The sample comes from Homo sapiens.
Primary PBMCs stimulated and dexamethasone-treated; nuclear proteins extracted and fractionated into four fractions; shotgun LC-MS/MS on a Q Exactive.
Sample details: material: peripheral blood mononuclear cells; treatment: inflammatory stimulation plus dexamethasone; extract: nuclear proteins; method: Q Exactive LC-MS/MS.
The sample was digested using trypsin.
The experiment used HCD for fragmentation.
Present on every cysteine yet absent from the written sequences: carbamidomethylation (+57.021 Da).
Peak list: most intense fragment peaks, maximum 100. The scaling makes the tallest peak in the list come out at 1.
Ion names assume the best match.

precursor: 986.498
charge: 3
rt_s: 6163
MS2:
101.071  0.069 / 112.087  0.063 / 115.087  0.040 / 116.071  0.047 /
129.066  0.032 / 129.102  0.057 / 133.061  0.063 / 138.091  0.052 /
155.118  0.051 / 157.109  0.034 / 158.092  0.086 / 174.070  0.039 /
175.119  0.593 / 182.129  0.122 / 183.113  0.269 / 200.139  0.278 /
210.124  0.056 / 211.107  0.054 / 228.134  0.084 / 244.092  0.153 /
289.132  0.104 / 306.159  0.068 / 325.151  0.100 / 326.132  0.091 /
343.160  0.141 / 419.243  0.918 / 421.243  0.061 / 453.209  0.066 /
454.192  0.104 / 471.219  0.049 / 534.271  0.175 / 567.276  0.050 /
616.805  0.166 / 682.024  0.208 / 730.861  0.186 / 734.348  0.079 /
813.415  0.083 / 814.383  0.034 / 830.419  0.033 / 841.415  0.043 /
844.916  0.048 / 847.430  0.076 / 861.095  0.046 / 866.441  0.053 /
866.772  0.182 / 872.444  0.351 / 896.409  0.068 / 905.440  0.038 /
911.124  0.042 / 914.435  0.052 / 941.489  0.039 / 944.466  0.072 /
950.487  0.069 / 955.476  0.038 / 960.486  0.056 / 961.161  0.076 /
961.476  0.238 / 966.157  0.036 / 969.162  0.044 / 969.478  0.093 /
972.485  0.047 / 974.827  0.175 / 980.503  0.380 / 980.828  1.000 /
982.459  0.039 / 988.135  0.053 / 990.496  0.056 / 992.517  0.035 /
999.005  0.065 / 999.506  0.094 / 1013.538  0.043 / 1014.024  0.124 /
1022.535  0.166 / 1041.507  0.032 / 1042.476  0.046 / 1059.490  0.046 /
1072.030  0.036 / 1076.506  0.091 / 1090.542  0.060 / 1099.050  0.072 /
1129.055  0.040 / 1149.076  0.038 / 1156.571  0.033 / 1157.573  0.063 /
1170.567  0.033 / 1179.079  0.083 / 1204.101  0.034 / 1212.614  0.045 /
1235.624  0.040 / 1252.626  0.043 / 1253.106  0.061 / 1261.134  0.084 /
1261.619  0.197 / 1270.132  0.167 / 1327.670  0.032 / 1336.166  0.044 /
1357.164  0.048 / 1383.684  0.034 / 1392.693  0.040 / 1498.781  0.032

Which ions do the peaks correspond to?
y1 175.12
y2 306.16
y3 419.24
y3++ 210.12
y4 534.27
y6 734.35
y7 847.43
y8 961.48
y9 1076.51
y10++ 616.81
y12++ 730.86
y14++ 844.92
y17++ 1022.54
y22+++ 872.44
b2 228.13
b3 343.16
b4 471.22
b16++ 941.49
b17++ 999.01
b21++ 1212.61
b22++ 1270.13
y1-H2O 157.11
y1-NH3 158.09
y2-NH3 289.13
y17-NH3++ 1014.02
y20-NH3++ 1179.08
y21-NH3++ 1235.62
y23-NH3++ 1357.16
b2-NH3 211.11
b3-H2O 325.15
b3-NH3 326.13
b4-H2O 453.21
b4-NH3 454.19
b5-NH3 567.28
b8-H2O 896.41
b11-NH3 1252.63
b17-NH3++ 990.50
b21-NH3++ 1204.10
b22-NH3++ 1261.62
a1 101.07
a2 200.14
p-NH3+++ 980.83
DQ internal 244.09
immonium R-NH3 112.09
b17++ iso1 999.51

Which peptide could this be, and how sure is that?
QVDQLTNDKARVEVERDNLAEDIMR
Match probability: 99%